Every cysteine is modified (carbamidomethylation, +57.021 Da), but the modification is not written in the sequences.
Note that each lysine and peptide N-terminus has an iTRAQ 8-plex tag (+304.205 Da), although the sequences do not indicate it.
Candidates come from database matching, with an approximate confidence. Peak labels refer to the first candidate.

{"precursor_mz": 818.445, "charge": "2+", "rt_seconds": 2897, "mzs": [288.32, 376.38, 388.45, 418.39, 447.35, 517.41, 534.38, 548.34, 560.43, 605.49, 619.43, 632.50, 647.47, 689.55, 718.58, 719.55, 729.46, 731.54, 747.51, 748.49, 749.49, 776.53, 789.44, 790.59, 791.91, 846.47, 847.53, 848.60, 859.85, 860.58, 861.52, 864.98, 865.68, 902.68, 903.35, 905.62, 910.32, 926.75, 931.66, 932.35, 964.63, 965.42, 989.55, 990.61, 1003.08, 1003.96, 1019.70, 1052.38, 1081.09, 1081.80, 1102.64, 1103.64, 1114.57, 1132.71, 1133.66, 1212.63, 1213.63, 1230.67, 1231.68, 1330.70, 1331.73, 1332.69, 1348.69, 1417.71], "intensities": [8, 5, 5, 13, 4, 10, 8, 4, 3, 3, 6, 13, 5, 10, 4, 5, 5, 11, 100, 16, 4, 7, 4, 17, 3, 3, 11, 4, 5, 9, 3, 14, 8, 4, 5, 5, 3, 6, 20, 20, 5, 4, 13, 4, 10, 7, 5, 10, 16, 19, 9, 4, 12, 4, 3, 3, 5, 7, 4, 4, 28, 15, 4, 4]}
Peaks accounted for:
y(2): 288.32
y(6): 731.54
y(7): 860.58
y(8): 989.55
y(9): 1102.64
y(10): 1230.67
b(2): 534.38
b(3): 647.47
b(4): 776.53
b(5): 905.62
b(6): 1019.70
b(7): 1132.71
b(9): 1348.69
y(10)-18: 1212.63
y(10)-17: 1213.63
b(2)-17: 517.41
b(9)-18: 1330.70
b(9)-17: 1331.73
a(3): 619.43
y(7) 13C: 861.52
y(8) 13C: 990.61
y(9) 13C: 1103.64
b(7) 13C: 1133.66
y(10) 13C: 1231.68
b(9)-17 13C: 1332.69
Proposed peptide: TQLEENISELR (99%)
Chemical formula: C62[13C]7H118N19[15N]O25
Theoretical neutral mass: 1634.8782 Da
Matched intensity: 31%
Bonds covered: 8 of 10
Neutral mass: 1634.875 Da
Order taken from the database: S8-E9, L10-R11

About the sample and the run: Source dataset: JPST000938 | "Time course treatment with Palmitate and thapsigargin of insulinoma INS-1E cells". In terms of species, the sample is from Rattus rattus. Experimental condition: material: INS-1E insulinoma cells; strain: INS-1E. Digestion protease: trypsin. Spectra were recorded on LTQ Orbitrap Velos using CID fragmentation. The fragment scans are low resolution (about ±0.5 m/z).